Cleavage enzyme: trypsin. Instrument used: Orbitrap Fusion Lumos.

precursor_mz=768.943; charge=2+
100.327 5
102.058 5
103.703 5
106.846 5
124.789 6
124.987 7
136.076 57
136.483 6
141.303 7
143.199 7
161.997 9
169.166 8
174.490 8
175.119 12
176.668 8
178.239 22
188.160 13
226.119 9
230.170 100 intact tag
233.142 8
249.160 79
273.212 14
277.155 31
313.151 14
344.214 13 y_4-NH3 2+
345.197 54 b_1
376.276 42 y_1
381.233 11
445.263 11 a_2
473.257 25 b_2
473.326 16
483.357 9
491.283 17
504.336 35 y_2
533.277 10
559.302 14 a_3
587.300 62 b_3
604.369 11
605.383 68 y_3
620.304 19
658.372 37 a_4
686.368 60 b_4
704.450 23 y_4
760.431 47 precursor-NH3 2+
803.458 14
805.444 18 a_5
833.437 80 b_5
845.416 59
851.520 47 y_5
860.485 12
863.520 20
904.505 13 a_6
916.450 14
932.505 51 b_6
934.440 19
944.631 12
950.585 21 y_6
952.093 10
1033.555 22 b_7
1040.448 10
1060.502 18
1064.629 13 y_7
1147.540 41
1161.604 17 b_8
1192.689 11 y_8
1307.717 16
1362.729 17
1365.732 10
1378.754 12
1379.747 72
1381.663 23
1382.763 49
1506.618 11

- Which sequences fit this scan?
  [+229.1629]-DQNVFVTQK[+229.1629]
Conf.: very strong, 99%
Probable second peptide in the scan: [+229.1629]-NFIAQGPYENR (2+, m/z 769.40): y_1 175.119, b_2 491.283, b_3 604.369, b_5 803.458, b_6 860.485, y_8 934.440